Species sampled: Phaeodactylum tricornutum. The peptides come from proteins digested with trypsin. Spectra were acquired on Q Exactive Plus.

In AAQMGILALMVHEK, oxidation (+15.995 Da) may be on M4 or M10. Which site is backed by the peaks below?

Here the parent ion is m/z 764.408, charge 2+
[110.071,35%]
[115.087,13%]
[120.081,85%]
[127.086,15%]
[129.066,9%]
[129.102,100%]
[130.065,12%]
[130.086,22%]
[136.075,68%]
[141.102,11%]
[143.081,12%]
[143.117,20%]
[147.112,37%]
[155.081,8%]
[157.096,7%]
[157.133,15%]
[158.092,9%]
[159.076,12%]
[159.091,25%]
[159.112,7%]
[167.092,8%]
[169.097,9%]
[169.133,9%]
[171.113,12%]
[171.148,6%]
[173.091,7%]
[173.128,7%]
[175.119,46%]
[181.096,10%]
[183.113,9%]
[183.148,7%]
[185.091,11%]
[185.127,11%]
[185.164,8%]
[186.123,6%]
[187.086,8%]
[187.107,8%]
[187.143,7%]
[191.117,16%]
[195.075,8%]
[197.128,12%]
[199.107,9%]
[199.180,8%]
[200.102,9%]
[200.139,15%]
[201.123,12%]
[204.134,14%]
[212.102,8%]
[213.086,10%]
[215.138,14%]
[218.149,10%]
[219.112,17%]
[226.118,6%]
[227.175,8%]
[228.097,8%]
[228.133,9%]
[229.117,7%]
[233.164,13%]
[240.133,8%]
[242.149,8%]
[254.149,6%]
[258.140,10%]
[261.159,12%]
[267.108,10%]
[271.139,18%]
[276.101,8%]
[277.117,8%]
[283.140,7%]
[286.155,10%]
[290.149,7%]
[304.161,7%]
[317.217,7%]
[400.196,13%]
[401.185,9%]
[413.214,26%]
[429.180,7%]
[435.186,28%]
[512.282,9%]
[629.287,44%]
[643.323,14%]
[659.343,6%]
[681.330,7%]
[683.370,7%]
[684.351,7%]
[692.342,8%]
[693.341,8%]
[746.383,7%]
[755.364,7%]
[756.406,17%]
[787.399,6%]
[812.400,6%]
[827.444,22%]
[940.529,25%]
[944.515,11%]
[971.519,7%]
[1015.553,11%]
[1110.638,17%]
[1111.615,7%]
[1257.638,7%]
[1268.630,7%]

The site is M4, and the peptide is written AAQM(+15.99)GILALMVHEK. The assignment to M4 agrees with y7 at 827.444, y8 at 940.529 and y10 at 1110.638, while the assignment to M10 does not.

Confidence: almost certain, 99%
Peak annotations: 110.071 -> H immonium; 115.087 -> a2; 129.102 -> y1-H2O; 130.086 -> y1-NH3; 143.081 -> b2; 147.112 -> y1; 271.139 -> b3; 413.214 -> y3; 512.282 -> y4; 643.323 -> y5; 756.406 -> y6; 827.444 -> y7; 940.529 -> y8; 1110.638 -> y10